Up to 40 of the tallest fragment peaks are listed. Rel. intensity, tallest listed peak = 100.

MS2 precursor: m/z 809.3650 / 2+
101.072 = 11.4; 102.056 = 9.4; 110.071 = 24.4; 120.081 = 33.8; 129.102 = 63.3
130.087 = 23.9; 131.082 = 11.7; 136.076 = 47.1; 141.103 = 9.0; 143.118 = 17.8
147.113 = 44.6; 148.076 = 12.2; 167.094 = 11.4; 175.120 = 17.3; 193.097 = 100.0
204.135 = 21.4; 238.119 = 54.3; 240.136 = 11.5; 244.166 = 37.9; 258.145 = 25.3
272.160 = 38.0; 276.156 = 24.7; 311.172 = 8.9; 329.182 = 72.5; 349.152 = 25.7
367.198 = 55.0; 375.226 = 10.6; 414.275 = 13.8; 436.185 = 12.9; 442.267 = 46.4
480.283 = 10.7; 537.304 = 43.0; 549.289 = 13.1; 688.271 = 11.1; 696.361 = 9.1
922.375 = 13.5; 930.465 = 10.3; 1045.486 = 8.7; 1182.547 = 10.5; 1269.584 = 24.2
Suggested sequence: [Carbamidomethyl]-YQSHDYAFSSVEK
Conf.: 75%
Precursor neutral mass: 1616.715 Da
Peaks accounted for:
* 101.072 = Imm-Q
* 102.056 = Imm-E
* 110.071 = Imm-H
* 120.081 = Imm-F
* 129.102 = y1-H2O
* 130.087 = y1-NH3
* 136.076 = Imm-Y
* 147.113 = y1
* 193.097 = a1
* 258.145 = y2-H2O
* 276.156 = y2
* 349.152 = b2
* 375.226 = y3
* 436.185 = b3
* 549.289 = y5
* 688.271 = b5
* 696.361 = y6
* 922.375 = b7
* 930.465 = y8
* 1045.486 = y9
* 1182.547 = y10
* 1269.584 = y11

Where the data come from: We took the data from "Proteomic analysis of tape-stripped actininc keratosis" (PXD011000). This sample is of Homo sapiens origin. Sample details: material: skin stratum corneum (tape strip); clinical group: actinic keratosis lesion. Protease used: trypsin. Instrument: Q Exactive (fragmentation by HCD).